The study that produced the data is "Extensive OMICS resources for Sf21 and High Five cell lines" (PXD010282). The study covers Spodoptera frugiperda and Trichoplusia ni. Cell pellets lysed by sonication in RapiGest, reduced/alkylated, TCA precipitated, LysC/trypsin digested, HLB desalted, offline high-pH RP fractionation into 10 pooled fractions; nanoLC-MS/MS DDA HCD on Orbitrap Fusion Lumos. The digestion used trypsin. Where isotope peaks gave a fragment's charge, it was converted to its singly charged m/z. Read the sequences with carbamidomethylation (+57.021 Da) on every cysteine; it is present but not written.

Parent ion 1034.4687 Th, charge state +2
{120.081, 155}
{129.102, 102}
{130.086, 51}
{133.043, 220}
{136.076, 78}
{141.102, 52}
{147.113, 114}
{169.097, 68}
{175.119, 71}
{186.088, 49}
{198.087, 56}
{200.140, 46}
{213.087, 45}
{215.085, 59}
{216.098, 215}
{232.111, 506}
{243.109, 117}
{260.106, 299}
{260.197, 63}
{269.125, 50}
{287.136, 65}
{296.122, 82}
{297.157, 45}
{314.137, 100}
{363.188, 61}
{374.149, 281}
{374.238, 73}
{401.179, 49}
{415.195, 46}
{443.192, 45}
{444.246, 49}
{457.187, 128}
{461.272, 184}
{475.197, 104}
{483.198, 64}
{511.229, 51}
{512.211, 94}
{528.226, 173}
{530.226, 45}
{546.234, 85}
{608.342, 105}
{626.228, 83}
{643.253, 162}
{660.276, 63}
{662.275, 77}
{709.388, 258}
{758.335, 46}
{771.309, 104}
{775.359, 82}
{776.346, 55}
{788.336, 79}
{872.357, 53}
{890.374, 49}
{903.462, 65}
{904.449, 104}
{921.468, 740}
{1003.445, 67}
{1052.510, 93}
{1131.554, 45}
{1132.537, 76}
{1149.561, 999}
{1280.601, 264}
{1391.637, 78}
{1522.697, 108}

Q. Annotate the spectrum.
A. 120.081: immonium F, 129.102: y1-H2O, 130.086: y1-NH3, 133.043: a1, 147.113: y1, 186.088: internal AN, 198.087: internal NT-H2O, 213.087: internal PD, 216.098: internal NT, 232.111: a2, 243.109: internal NQ, 260.106: b2, 260.197: y2, 269.125: internal NTA-H2O, 287.136: internal NTA, 296.122: internal PDT-H2O, 314.137: internal PDT, 374.149: b3, 374.238: y3, 401.179: internal NTAN, 415.195: internal TANQ, 444.246: y4-NH3, 457.187: b4-H2O, 461.272: y4, 475.197: b4, 528.226: b5-H2O, 546.234: b5, 608.342: y5, 643.253: b6-NH3, 660.276: b6, 662.275: internal PDTFSN, 709.388: y6, 771.309: b7-NH3, 788.336: b7, 903.462: y8-H2O, 904.449: y8-NH3, 921.468: y8, 1052.510: y9, 1131.554: y10-H2O, 1132.537: y10-NH3, 1149.561: y10, 1280.601: y11, 1391.637: y12-NH3, 1522.697: y13

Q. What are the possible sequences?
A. CVNTANQMPMPDTFSNLK
How sure: 99%

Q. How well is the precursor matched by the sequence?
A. Compared with the calculated m/z (1034.4685), the error amounts to +0.2 ppm.

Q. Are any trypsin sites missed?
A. Missed cleavages: none.

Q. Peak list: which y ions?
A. y1, y2, y3, y4, y5, y6, y8, y9, y10, y11 and y13.

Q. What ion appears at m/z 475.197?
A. You are looking at b4 at m/z 475.197, which corresponds to the first 4 residues (CVNT), charge 1+.